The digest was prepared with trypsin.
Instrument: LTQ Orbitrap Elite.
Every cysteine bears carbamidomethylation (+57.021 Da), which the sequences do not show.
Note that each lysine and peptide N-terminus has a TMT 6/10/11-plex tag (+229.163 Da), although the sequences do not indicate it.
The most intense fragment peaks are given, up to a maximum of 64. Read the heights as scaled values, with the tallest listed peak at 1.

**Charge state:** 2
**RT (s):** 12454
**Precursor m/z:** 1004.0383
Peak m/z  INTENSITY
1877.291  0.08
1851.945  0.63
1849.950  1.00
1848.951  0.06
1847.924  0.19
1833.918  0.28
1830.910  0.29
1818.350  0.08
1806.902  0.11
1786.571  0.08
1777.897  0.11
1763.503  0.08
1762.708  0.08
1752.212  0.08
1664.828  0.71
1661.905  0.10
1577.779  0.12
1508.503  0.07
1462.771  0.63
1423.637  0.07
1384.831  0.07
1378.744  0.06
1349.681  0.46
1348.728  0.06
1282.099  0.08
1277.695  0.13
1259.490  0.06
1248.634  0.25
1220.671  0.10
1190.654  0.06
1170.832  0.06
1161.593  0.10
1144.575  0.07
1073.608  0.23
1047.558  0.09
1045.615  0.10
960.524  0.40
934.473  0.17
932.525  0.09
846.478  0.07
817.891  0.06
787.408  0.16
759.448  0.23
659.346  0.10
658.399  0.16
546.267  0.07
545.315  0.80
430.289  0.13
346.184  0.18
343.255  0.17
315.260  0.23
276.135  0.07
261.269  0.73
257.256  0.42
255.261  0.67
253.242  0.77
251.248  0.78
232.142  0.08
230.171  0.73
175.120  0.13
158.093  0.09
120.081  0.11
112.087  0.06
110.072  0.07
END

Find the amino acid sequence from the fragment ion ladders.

The precursor at m/z 1004.0383, charge 2+, has a neutral mass of 2006.062 Da.

Beginning at water plus a proton (19.018), read the y ions from the C-terminus:
y1 175.120: +156.102 = R
y2 232.142: +57.022 = G
y3 346.184: +114.042 = N
y5 546.267: +200.083 = possibly A + E
y6 659.346: +113.079 = L/I
y ion 787.408: +128.062 = possibly Q, or A + G
y ion 934.473: +147.065 = F
y ion 1047.558: +113.085 = L/I
y ion 1161.593: +114.035 = N
y ion 1248.634: +87.041 = S
y ion 1349.681: +101.047 = T
y ion 1462.771: +113.090 = L/I
y ion 1577.779: +115.008 = D
y ion 1664.828: +87.049 = S
Step from the final y ion to the whole peptide (MH+): 342.24 = L/I with the terminal +229.16

b series, N-terminal residue first, counted from a proton (1.007):
b1 343.255: +342.248 = L/I with the terminal +229.16
b2 430.289: +87.034 = S
b3 545.315: +115.026 = D
b4 658.399: +113.084 = L/I
b5 759.448: +101.049 = T
b6 846.478: +87.030 = S
b7 960.524: +114.046 = N
b8 1073.608: +113.084 = L/I
b9 1220.671: +147.063 = F
b10 1277.695: +57.024 = G
b11 1348.728: +71.033 = A
b ion 1661.905: +313.177 = a gap of unknown composition
Remaining mass between the last b ion and MH+ - H2O: 327.15 = a gap of unknown composition

These steps get as far as LSDLTSNLFGAL[200.083]NGR, leaving the gaps open. Leu and Ile weigh the same, so both are written L.

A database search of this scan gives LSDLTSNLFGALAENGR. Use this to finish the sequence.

200.083: AE, 200.080 by calculation
The peptide's calculated mass is 2006.064 Da.

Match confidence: 99%
Fragment ions:
  545.315 b3+
  230.171 tag ion
  1664.828 y16+
  1462.771 y14+
  1349.681 y13+
  960.524 b7+
  1248.634 y12+
  1073.608 b8+
  315.260 a1+
  759.448 b5+
  346.184 y3+
  934.473 y9+
  343.255 b1+
  787.408 y8+
  658.399 b4+
  430.289 b2+
  1277.695 b10+
  175.120 y1+
  1577.779 y15+
  120.081 imm(F)
  659.346 y6+
  1045.615 a8+
  1161.593 y11+
  1220.671 b9+
  1661.905 b14+
  932.525 a7+
  1047.558 y10+
  158.093 y1-NH3+
  232.142 y2+
  546.267 y5+
  846.478 b6+
  276.135 internal-FGA
  1144.575 y11-NH3+
  1348.728 b11+
  112.087 imm(R-NH3)